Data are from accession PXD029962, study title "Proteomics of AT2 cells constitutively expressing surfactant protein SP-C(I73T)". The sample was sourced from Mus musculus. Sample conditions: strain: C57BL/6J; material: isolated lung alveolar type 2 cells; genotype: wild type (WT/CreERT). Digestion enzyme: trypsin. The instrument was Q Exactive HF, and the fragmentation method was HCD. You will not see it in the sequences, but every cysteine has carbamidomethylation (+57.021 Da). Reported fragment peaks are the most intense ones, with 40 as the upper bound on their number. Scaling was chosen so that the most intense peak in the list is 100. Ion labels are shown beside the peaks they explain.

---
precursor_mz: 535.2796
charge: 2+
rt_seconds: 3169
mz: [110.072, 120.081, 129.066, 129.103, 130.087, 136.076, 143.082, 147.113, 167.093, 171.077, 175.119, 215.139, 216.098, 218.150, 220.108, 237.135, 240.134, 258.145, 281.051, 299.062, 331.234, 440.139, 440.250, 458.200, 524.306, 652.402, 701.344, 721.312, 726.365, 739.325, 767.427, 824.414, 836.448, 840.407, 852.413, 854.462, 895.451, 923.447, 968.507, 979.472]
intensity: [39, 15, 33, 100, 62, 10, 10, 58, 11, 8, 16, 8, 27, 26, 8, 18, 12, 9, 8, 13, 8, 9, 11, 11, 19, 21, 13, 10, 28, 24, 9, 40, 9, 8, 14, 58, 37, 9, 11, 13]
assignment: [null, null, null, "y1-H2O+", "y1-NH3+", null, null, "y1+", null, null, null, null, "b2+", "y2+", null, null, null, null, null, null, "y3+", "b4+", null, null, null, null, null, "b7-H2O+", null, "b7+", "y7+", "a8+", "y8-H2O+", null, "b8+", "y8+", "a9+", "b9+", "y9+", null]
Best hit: TNSDLVSLAK, carrying a sodium ion in place of a proton (+21.982 Da) at an undetermined site, probability 0.90